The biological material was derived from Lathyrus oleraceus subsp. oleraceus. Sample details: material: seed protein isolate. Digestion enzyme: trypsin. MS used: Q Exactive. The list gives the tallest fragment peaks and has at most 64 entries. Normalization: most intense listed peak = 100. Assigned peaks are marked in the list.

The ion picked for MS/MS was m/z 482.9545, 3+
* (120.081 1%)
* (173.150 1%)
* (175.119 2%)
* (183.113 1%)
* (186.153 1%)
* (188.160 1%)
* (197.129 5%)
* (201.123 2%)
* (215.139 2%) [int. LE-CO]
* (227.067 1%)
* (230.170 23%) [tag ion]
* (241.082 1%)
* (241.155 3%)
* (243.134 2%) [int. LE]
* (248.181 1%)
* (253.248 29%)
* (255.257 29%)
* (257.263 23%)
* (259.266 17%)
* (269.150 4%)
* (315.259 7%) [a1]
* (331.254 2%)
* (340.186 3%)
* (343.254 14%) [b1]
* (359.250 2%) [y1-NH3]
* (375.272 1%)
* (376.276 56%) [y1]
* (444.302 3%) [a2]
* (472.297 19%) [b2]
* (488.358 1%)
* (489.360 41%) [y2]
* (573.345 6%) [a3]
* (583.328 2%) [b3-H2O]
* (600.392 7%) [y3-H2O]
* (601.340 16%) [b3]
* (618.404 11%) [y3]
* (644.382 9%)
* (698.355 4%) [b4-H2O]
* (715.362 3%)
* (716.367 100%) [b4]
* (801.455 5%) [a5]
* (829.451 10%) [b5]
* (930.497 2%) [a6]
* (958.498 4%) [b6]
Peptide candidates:
- [+229.1629]-LEEDLELK[+229.1629]	high, 99%
Elemental formula: C59[13C]8H113N11[15N]2O21; Calculated monoisotopic mass: 1445.8383 Da; Precursor error: +2.3 ppm; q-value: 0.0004; Protein match: ATP synthase 24 kDa subunit, mitochondrial (KIW84_071369, A0A9D4VI41); Neutral mass: 1445.842 Da